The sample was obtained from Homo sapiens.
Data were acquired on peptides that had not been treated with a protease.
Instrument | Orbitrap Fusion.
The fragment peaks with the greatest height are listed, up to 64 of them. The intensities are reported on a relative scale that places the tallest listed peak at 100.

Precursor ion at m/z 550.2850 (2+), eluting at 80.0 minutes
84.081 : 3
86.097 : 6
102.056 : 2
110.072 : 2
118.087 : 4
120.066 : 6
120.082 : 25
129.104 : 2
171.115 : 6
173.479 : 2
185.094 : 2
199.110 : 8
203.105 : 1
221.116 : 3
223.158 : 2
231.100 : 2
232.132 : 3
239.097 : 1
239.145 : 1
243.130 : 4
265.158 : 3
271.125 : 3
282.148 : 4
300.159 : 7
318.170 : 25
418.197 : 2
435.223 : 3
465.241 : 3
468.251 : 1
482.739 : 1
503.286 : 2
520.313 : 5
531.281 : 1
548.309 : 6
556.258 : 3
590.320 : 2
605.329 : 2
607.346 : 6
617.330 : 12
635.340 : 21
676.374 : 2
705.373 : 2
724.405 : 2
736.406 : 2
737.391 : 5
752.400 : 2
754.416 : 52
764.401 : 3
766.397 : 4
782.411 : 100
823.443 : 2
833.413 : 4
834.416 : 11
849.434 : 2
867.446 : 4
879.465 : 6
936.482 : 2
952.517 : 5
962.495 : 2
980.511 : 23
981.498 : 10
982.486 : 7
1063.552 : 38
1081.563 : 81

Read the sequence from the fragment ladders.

Charge 2+ and m/z 550.2850 put the neutral mass of the precursor at 1098.555 Da.

y series, read from the C-terminus, beginning at water plus a proton (19.018):
y1 120.066: +101.048 = T
y2 221.116: +101.050 = T
y3 318.170: +97.054 = P
y4 465.241: +147.071 = F
End of the y ladder to MH+: 634.32 = residues left unassigned

Reading the b ions from the N-terminus, with a proton (1.007) as the start:
b? 435.223: +434.216 = residues left unassigned
b? 548.309: +113.086 = L/I
b? 635.340: +87.031 = S
b? 782.411: +147.071 = F
b? 879.465: +97.054 = P
b? 980.511: +101.046 = T
How far from the last b ion to MH+ minus water? 101.04 = T

Sequence with mass gaps: {434.216}LSFPTT. Mass does not tell L from I, so L stands for either.

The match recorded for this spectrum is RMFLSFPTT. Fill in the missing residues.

434.216 Da is RMF, whose residues add up to 434.210.
The peptide's calculated mass is 1098.553 Da.

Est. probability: 0.99
Assigned peaks: 86.097 -> immonium L/I, 102.056 -> y1-H2O, 120.066 -> y1, 120.082 -> immonium F, 171.115 -> internal PT-CO, 199.110 -> internal PT, 203.105 -> y2-H2O, 221.116 -> y2, 271.125 -> b2-NH3, 300.159 -> y3-H2O, 318.170 -> y3, 418.197 -> b3-NH3, 435.223 -> b3, 465.241 -> y4, 520.313 -> a4, 531.281 -> b4-NH3, 548.309 -> b4, 607.346 -> a5, 617.330 -> b5-H2O, 635.340 -> b5, 754.416 -> a6, 764.401 -> b6-H2O, 782.411 -> b6, 879.465 -> b7, 952.517 -> a8, 962.495 -> b8-H2O, 980.511 -> b8